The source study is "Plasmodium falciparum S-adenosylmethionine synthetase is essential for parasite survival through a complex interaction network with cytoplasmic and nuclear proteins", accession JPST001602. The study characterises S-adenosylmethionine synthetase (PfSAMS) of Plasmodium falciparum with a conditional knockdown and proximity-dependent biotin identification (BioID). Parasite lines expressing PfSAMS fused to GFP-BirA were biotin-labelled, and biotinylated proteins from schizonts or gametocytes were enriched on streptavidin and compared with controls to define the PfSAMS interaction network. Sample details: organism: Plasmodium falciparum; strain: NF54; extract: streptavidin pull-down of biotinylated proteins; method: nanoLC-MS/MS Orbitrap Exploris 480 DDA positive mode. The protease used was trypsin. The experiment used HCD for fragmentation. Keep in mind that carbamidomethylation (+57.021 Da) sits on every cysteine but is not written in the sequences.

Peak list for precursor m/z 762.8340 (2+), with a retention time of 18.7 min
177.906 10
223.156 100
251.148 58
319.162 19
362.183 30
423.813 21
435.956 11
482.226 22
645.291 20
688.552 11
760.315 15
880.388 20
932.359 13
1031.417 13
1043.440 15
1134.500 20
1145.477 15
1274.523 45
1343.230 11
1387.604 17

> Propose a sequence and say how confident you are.
HIENVGDDYYGDK (confidence 99%)

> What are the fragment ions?
223.156 a2+
251.148 b2+
319.162 y3+
362.183 b3-H2O+
482.226 y4+
645.291 y5+
760.315 y6+
880.388 b8+
932.359 y8+
1031.417 y9+
1043.440 b9+
1145.477 y10+
1274.523 y11+
1387.604 y12+

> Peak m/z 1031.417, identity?
It is y9+ at m/z 1031.417: the last 9 residues (VGDDYYGDK), charge 1+.